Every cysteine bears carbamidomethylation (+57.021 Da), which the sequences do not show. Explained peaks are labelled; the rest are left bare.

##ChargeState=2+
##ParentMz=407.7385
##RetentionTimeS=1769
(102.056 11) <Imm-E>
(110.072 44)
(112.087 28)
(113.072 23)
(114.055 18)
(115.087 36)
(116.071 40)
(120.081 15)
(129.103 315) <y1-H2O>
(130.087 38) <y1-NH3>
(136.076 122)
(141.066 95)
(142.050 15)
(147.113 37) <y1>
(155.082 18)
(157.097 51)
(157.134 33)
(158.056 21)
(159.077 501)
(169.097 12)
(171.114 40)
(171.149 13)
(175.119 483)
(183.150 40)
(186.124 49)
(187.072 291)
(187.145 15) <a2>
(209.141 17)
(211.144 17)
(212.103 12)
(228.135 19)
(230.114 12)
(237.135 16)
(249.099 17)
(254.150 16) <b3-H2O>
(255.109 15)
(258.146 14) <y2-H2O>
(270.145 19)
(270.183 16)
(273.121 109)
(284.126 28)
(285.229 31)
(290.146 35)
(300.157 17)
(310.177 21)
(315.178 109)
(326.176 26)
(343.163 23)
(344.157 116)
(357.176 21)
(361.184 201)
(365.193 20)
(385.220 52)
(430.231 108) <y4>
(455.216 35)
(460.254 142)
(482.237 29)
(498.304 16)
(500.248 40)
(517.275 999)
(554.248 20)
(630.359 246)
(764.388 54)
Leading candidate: ITGIPGEK, 90%
Mods: none
Calculated mass: 813.4596 Da
Precursor mass error: +3.5 ppm
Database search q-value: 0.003
From protein: Signal peptidase I (lepB, A0A0B7GS14)
Residues: 260-267
Neutral mass: 813.462 Da
Residues the ladder does not order: I1-I4, P5-E7
Probably mixed in: DALGVADR (2+, m/z 408.72): 175.119 (y1), 187.072 (b2), 290.146 (y2), 300.157 (b3), 357.176 (b4), 361.184 (y3), 460.254 (y4), 517.275 (y5), 630.359 (y6)

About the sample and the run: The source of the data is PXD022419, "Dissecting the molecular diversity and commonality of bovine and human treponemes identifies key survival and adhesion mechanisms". Sample details: material: cell pellet. Digestion: trypsin. Mass spectrometer: Q Exactive.